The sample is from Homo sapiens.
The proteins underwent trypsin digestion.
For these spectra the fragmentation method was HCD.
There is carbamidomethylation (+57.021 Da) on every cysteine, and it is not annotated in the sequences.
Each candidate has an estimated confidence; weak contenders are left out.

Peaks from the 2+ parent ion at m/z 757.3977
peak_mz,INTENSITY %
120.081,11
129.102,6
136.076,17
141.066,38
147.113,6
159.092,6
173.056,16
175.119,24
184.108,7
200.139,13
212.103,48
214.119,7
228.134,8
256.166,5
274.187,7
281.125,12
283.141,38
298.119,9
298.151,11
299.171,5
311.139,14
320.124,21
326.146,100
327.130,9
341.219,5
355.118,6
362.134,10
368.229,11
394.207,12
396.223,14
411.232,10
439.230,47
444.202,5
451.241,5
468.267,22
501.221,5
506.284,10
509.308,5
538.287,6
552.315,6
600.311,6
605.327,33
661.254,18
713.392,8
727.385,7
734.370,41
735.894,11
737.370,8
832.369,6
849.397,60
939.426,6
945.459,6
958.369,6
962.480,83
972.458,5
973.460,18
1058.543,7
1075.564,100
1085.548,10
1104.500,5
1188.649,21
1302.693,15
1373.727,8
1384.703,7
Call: (carb)-PANILLDEHGHVR (0.99)
Modifications: carbamylation on the N-terminus; Error: +0.7 ppm; Bond coverage: 11 of 12; Protein: Beta-adrenergic receptor kinase 1 (GRK2, P25098); Neutral mass: 1512.781 Da
Assigned peaks: 141.066 b1 | 175.119 y1 | 184.108 a2 | 200.139 int(NI-CO) | 212.103 b2 | 228.134 int(NI) | 274.187 y2 | 298.151 a3 | 299.171 int(ANI) | 326.146 b3 | 341.219 int(NIL) | 411.232 a4 | 439.230 b4 | 451.241 y4-NH3 | 468.267 y4 | 538.287 y9++ | 552.315 b5 | 605.327 y5 | 734.370 y6 | 832.369 y7-NH3 | 849.397 y7 | 945.459 y8-NH3 | 962.480 y8 | 1058.543 y9-NH3 | 1075.564 y9 | 1188.649 y10 | 1302.693 y11 | 1373.727 y12